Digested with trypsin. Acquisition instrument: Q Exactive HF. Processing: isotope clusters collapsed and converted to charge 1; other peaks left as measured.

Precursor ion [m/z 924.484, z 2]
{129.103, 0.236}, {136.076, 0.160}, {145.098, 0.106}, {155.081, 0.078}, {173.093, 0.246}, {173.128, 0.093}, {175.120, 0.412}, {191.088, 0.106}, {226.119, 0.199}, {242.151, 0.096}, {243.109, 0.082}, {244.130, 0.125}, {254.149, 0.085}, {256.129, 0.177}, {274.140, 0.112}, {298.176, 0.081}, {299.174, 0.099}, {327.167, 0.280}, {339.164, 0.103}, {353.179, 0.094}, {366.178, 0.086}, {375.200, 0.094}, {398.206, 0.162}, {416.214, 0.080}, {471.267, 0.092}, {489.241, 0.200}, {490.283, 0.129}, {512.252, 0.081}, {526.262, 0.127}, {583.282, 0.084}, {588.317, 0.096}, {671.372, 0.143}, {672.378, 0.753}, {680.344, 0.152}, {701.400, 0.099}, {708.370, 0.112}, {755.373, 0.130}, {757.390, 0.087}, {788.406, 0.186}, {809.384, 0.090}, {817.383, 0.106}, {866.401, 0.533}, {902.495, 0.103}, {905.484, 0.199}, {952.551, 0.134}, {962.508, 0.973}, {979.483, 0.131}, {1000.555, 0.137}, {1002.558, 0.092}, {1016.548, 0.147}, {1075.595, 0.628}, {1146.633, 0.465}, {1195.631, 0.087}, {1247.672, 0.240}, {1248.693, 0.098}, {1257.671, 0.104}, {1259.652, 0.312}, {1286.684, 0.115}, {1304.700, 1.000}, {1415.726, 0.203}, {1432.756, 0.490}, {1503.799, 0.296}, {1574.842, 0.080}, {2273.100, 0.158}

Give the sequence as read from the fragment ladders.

The precursor m/z of 924.484 at charge 2+ translates to a neutral mass of 1846.953 Da.

y series (read from the C-terminus; start 19.018, water plus a proton):
y1 175.120: +156.102 = R
y3 375.200: +200.080 = a gap that may be A + E (this step gives no order)
y4 489.241: +114.041 = N
y5 588.317: +99.076 = V
y6 701.400: +113.083 = L/I
y8 905.484: +204.084 = a gap that may be F + G (this step gives no order)
y9 962.508: +57.024 = G
y10 1075.595: +113.087 = L/I
y11 1146.633: +71.038 = A
y12 1247.672: +101.039 = T
y13 1304.700: +57.028 = G
y14 1432.756: +128.056 = Q
y15 1503.799: +71.043 = A
y16 1574.842: +71.043 = A
Remainder from the last y ion to MH+: 273.12 = a gap that may be C(+57.02) + L/I, or S + W (this step gives no order)

b series from the N-terminal end, starting value H+ (1.007):
b2 173.093: +172.086 = a gap that may be A + T (this step gives no order)
b3 274.140: +101.047 = T
b5 416.214: +142.074 = maybe A + A

Partial sequence: (172.086 Da)TAAQGTALG(204.084 Da)LVN(200.080 Da)R. Read L as L or I.

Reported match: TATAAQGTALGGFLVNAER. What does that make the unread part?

The gap of 172.086 is TA, calculated 172.085.
The gap of 204.084 is GF, calculated 204.090.
The gap of 200.080 is AE, calculated 200.080.
The peptide's calculated mass is 1846.954 Da.

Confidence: firm
Fragment matches: 1304.700 [y13], 962.508 [y9], 1075.595 [y10], 1432.756 [y14], 1146.633 [y11], 175.120 [y1], 1503.799 [y15], 327.167 [b4-18], 173.093 [b2], 1247.672 [y12], 1415.726 [y14-17], 489.241 [y4], 226.119 [ATA-18 internal], 905.484 [y8], 256.129 [b3-18], 398.206 [b5-18], 755.373 [b9-18], 526.262 [b6-18], 244.130 [ATA internal], 1286.684 [y13-18], 274.140 [b3], 708.370 [y14-17(2+)], 145.098 [a2], 701.400 [y6], 299.174 [ALGG internal], 588.317 [y5], 242.151 [ALG internal], 375.200 [y3], 583.282 [b7-18], 1574.842 [y16], 416.214 [b5], 155.081 [b2-18]